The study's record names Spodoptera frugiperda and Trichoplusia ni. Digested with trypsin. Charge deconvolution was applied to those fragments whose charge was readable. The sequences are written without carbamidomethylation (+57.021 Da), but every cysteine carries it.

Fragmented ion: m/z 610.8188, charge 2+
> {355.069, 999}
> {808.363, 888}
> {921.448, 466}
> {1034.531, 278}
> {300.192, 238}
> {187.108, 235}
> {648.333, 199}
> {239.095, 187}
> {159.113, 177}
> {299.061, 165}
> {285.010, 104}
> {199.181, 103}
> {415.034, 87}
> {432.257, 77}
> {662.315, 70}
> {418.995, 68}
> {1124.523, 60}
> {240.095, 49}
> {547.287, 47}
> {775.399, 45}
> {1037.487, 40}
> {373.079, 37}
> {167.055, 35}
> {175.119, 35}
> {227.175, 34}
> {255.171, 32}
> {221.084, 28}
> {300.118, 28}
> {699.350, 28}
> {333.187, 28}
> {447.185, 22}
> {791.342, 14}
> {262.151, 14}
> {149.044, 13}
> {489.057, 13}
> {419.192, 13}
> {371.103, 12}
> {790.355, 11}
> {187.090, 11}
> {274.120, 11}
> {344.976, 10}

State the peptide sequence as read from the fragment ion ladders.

Precursor at m/z 610.8188 and 2+, hence neutral mass 1219.623 Da.

The y series goes from the C-terminus, and its starting value is water plus a proton (19.018):
y1 175.119: +156.101 = R
y2 262.151: +87.032 = S
y3 333.187: +71.036 = A
y4 432.257: +99.070 = V
y5 547.287: +115.030 = D
y6 648.333: +101.046 = T
y7 808.363: +160.030 = C(+57.02)
y8 921.448: +113.085 = L/I
y9 1034.531: +113.083 = L/I
Whole peptide (MH+) minus the last y ion: 186.10 = maybe S + V; order not shown

b-ion ladder, read starting at the N-terminus, from a single proton (1.007):
b2 187.108: +186.101 = maybe S + V; order not shown
b3 300.192: +113.084 = L/I

These singly charged ions give only part of the sequence: <gap 186.101>LLCTDVASR. L = Leu or Ile.

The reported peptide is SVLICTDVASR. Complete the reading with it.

The gap of 186.101 is SV, calculated 186.100.
Whole peptide: calculated 1219.623 Da, measured 1219.623.

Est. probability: 99%
Peaks accounted for:
175.12 → y1
262.15 → y2
333.19 → y3
432.26 → y4
547.29 → y5
648.33 → y6
808.36 → y7
921.45 → y8
1034.53 → y9
187.11 → b2
300.19 → b3
790.36 → y7-H2O
791.34 → y7-NH3
159.11 → a2
199.18 → int(LI-CO)
227.18 → int(LI)
274.12 → int(IC)